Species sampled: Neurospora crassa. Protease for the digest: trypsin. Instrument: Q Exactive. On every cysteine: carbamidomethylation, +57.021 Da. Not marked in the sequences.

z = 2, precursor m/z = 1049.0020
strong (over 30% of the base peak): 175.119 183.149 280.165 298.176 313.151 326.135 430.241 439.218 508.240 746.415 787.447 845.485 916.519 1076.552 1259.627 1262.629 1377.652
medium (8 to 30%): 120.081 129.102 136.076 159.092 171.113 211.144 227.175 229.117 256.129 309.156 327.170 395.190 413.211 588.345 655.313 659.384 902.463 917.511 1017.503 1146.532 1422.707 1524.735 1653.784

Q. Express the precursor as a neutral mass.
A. Neutral mass: 2095.989 Da; formula: (m/z − 1.00728) × 2.

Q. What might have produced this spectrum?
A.
#1 IGSSVEFDWCAVSATQALR: 99%

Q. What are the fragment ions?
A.
175.119,y1
588.345,y5
659.384,y6
746.415,y7
845.485,y8
916.519,y9
1076.552,y10
1262.629,y11
1377.652,y12
1524.735,y13
1653.784,y14
171.113,b2
327.170,b4-18
229.117,internal VE
120.081,Imm-F
159.092,Imm-W

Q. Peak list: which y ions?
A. y1, y5, y6, y7, y8, y9, y10, y11, y12, y13 and y14.